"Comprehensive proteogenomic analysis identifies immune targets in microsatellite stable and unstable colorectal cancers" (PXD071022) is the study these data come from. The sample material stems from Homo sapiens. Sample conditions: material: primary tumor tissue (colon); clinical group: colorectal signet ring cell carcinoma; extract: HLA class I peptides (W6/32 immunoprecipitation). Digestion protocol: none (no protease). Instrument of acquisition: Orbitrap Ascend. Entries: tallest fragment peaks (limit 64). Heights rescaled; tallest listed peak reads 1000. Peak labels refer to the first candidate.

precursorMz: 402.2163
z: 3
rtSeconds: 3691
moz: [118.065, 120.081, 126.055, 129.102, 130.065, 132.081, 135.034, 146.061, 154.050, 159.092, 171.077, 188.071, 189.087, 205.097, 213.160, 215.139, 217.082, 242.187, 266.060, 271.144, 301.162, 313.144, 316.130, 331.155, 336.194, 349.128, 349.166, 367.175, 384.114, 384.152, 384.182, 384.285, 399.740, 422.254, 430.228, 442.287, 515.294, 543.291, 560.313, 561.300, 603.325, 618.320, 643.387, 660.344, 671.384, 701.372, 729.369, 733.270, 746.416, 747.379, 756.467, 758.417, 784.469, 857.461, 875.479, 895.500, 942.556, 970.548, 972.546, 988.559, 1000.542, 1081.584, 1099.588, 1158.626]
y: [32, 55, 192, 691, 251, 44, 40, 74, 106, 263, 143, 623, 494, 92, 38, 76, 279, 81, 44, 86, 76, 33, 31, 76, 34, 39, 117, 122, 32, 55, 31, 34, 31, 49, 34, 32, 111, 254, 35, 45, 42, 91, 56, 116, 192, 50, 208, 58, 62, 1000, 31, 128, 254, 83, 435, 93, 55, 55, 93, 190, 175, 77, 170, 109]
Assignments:
205.10,y1 +W
603.33,y4 +RLE
660.34,y5 +G
747.38,y6 +S
875.48,y7 +K
988.56,y8 +L
217.08,b2 +SE
758.42,b7
1000.54,b9 +LE
316.13,y2-H2O
729.37,y6-H2O
857.46,y7-H2O
970.55,y8-H2O
1099.59,y9-H2O
189.09,a2
972.55,a9
242.19,internal LK
301.16,internal SGR
159.09,imm. W
Candidate peptides:
1. SELKSGRLEW (confidence 99%)
PTMs: none | Calculated mass: 1203.6248 Da | Precursor mass error: +1.9 ppm | Intensity explained: 46% | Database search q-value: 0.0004 | Source protein: V-type proton ATPase subunit H (ATP6V1H, Q9UI12) | Taxon: Homo sapiens | Residues whose order the peaks leave open: S1-E2, L8-E9